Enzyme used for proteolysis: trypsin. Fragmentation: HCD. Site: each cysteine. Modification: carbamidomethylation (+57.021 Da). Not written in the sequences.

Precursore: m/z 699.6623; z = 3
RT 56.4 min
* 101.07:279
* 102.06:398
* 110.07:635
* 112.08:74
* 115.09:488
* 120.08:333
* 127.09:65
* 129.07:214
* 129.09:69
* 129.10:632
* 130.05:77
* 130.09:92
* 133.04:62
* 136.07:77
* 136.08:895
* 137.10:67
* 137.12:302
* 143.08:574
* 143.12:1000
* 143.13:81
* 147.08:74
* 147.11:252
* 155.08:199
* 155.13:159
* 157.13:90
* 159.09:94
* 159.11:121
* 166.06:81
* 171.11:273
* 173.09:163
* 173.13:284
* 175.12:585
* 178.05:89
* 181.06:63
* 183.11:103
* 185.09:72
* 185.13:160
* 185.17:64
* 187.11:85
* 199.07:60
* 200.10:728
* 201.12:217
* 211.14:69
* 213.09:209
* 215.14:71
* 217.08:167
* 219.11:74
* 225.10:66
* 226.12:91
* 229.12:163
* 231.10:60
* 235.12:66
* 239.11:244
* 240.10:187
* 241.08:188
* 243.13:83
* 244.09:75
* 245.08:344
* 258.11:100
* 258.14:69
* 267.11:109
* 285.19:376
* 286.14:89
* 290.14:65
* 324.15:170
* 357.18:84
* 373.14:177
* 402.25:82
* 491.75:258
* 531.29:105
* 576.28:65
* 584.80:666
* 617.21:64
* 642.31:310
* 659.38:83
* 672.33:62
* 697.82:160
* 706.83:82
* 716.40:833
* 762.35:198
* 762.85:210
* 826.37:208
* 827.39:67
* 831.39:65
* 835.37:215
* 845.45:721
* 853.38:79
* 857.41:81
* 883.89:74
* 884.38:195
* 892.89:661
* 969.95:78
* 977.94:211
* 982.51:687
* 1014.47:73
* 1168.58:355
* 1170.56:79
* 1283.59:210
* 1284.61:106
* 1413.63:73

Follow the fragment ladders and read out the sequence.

The precursor at m/z 699.6623 with charge 3+ has a neutral mass of 2095.965 Da.

y ions read from the C-terminal end; the starting point is water plus a proton (19.018):
y1 175.12: +156.10 = R
y3 402.25: +227.13 = a gap consistent with A + R, or L/I + N, or Q + V
y4 531.29: +129.04 = E
y5 659.38: +128.09 = K
y6 716.40: +57.02 = G
y7 845.45: +129.05 = E
y8 982.51: +137.06 = H
y9 1168.58: +186.07 = W
y10 1283.59: +115.01 = a mass that would fit D
From the last y ion to the whole peptide (MH+): 813.38 = a gap, not read here

b ladder, read from the N-terminal end, beginning with a proton (1.007):
b2 143.08: +142.07 = a mass that would fit A + A
b3 200.10: +57.02 = G

The complement of y 1283.59 lies 614.29 from b 200.10: a gap, not read here

Putting the steps together: (142.07 Da)G(614.29 Da)(115.01 Da)WHEGKE(227.13 Da)R. This is not a full sequence.

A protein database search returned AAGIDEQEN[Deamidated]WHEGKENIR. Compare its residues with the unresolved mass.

142.07 Da is AA, whose residues add up to 142.074.
614.29 Da is IDEQE, whose residues add up to 614.255.
115.01 Da is N[Deamidated], whose residues add up to 115.027.
227.13 Da is NI, whose residues add up to 227.127.
The peptide's calculated mass is 2095.956 Da.

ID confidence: very high
Annotation: 101.07 is imm(Q); 102.06 is imm(E); 110.07 is imm(H); 115.09 is a2; 129.07 is AG internal; 143.08 is b2; 143.12 is GI-CO internal; 159.09 is imm(W); 171.11 is GI internal; 175.12 is y1; 200.10 is b3; 201.12 is ID-CO internal; 217.08 is DE-CO internal; 229.12 is ID internal; 240.10 is EQ-H2O internal; 244.09 is EN internal; 245.08 is DE internal; 258.11 is EQ internal; 258.14 is KE internal; 267.11 is HE internal; 286.14 is GID internal; 324.15 is WH internal; 357.18 is ENI internal; 373.14 is DEQ internal; 402.25 is y3; 491.75 is y8^2; 531.29 is y4; 576.28 is y9-NH3^2; 584.80 is y9^2; 642.31 is y10^2; 659.38 is y5; 697.82 is y11-H2O^2; 706.83 is y11^2; 716.40 is y6; 762.35 is y12-NH3^2; 762.85 is y12-NH3^2+i; 826.37 is y13-H2O^2; 835.37 is y13^2; 845.45 is y7; 883.89 is y14-H2O^2; 884.38 is y14-NH3^2; 892.89 is y14^2; 977.94 is y16^2; 982.51 is y8; 1168.58 is y9; 1283.59 is y10